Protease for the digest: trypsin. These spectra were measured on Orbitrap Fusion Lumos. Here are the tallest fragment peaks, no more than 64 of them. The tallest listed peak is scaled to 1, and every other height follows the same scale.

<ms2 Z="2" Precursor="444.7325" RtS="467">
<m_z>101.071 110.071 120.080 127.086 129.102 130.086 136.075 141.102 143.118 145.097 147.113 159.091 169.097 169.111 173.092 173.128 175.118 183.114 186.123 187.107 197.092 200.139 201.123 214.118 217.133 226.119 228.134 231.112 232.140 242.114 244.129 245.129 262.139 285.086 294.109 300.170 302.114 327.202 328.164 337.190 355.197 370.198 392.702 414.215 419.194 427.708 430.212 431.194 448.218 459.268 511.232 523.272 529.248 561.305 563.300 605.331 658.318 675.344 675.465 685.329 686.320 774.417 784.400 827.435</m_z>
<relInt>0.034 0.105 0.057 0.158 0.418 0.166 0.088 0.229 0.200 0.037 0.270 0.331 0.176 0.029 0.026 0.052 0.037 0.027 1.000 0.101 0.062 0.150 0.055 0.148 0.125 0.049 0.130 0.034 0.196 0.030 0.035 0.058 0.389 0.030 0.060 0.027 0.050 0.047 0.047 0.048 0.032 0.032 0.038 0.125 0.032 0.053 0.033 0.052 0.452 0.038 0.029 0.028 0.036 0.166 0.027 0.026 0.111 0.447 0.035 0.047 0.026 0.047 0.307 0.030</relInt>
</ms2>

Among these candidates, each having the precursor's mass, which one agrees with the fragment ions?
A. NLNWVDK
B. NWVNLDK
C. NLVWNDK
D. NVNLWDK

(D)
In terms of matched b and y ions, the counts are 4 for A, 3 for B, 5 for C and 8 for D.

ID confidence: very high
Peak annotations: y1 147.113 | y2 262.139 | y3 448.218 | y4 561.305 | y5 675.344 | y6 774.417 | b2 214.118 | b3 328.164 | y1-H2O 129.102 | y1-NH3 130.086 | y2-H2O 244.129 | y3-H2O 430.212 | y3-NH3 431.194 | y5-NH3 658.318 | b2-NH3 197.092 | a2 186.123 | a3 300.170 | internal-NL-CO 200.139 | internal-NL 228.134 | internal-WD 302.114 | internal-VNL 327.202 | internal-NLW 414.215 | immonium W 159.091